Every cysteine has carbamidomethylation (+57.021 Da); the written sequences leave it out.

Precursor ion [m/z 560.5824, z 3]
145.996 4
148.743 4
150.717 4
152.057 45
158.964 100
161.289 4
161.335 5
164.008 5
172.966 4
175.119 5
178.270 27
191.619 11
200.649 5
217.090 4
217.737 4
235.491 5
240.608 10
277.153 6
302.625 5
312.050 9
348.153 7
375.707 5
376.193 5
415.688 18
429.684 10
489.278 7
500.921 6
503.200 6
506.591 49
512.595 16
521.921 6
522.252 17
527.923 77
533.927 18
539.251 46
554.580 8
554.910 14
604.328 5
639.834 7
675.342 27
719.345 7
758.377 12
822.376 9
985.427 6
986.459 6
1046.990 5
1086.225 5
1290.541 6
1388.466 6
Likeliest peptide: RRS[Phospho]TNYM[Oxidation]DALNSR (prob. 0.90); alternatively RRST[Phospho]NYM[Oxidation]DALNSR (prob. 0.10)
Theoretical neutral mass: 1678.7247 Da
Cleavages seen: 7 of 12
Precursor neutral mass: 1678.725 Da
Order taken from the database: R1-S3, T4-N5, D8-A9, N11-S12
Assignments (best match): 527.92: prec-H3PO4+++ | 539.25: prec-CH4SO+++ | 675.34: y6+ | 554.91: prec-NH3+++ | 758.38: y7-CH4SO+ | 191.62: b3-H3PO4++ | 240.61: b3++ | 429.68: b6++ | 822.38: y7+ | 554.58: prec-H2O+++ | 489.28: y4+ | 348.15: b5++ | 503.20: b7++ | 376.19: y3+ | 175.12: y1+

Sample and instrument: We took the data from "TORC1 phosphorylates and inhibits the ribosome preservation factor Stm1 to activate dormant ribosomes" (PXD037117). The study covers Saccharomyces cerevisiae and Homo sapiens. The study asks how TORC1 controls dormant ribosomes held by the preservation factor Stm1 under rapamycin or nitrogen starvation, and whether TORC1 phosphorylates Stm1 on re-feeding; the mammalian ortholog SERBP1 is also studied. Conditions of this sample: extract: phosphopeptides (Fe(III)-IMAC enrichment). MS/MS acquired on Orbitrap Fusion Lumos.